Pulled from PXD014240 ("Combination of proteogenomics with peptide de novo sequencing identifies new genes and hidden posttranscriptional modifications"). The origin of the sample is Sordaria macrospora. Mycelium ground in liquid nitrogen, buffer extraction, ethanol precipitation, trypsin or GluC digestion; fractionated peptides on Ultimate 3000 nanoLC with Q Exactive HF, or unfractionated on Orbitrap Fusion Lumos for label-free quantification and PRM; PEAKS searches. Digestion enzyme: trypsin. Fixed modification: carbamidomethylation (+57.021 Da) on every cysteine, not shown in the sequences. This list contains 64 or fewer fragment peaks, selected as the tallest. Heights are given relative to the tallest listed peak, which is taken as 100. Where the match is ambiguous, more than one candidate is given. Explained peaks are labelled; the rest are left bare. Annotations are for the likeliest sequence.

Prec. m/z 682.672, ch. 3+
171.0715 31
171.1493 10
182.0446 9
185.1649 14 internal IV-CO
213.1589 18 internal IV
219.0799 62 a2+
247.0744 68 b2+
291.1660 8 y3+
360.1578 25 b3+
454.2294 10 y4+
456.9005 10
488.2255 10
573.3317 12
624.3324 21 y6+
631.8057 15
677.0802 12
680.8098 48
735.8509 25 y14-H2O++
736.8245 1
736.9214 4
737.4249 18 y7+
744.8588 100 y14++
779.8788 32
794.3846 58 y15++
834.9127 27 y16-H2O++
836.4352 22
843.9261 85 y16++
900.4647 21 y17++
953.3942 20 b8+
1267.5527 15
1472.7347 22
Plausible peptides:
- DMIVVPEMIGSVIGIYSGK with a potassium ion in place of a proton (+37.956 Da); the site is not settled (confidence 90%)
Protein: 40S ribosomal protein S15 (SMACR_00248, A0A8S9A7A4) | Protein positions: 89-107 | Organism: Sordaria macrospora | Observed mass: 2044.994 Da